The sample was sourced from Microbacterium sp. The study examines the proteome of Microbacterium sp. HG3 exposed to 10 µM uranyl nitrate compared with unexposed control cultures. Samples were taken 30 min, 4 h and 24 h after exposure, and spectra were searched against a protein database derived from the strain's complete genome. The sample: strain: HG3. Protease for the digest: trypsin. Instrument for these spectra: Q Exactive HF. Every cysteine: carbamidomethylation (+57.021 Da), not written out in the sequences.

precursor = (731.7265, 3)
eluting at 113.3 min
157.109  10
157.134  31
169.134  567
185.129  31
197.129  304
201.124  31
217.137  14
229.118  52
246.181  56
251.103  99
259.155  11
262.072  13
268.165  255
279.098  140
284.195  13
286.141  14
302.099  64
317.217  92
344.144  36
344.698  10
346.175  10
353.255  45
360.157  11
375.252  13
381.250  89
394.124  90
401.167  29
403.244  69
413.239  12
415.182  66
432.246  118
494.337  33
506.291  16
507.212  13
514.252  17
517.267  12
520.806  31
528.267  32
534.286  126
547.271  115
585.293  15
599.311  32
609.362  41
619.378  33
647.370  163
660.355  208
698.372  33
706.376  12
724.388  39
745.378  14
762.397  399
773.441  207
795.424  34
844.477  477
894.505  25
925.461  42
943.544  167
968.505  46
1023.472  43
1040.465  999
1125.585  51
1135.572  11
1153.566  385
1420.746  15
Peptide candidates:
#1 RFVMIDYDLPVALLDDAVK, 99%
Molecular formula: C101H161N23O29S; Monoisotopic mass: 2192.1551 Da; Precursor error: +1.2 ppm; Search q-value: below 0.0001; Protein: ATP phosphoribosyltransferase (hisG, A0AAJ5VED9); Residues: 207-225; Measured neutral mass: 2192.158 Da
Fragment assignments: 246.181: y2, 317.217: y3, 432.246: y4, 547.271: y5, 660.355: y6, 773.441: y7, 844.477: y8, 943.544: y9, 520.806: y10 2+, 403.244: b3, 534.286: b4, 647.370: b5, 762.397: b6, 925.461: b7, 1153.566: b9, 1420.746: b12, 745.378: b6-NH3, 1023.472: b8-NH3, 1135.572: b9-H2O, 375.252: a3, 506.291: a4, 619.378: a5, 157.134: internal AL-CO, 169.134: internal PV-CO, 185.129: internal AL, 197.129: internal PV, 201.124: internal ID-CO, 229.118: internal ID, 251.103: internal DY-CO, 268.165: internal PVA, 279.098: internal DY, 284.195: internal VAL, 286.141: internal DAV, 302.099: internal DDA, 344.144: internal LDD, 360.157: internal MID, 381.250: internal LPVA, 394.124: internal DYD, 401.167: internal DDAV, 413.239: internal ALLD, 415.182: internal LDDA, 494.337: internal PVALL, 507.212: internal IDYD, 609.362: internal PVALLD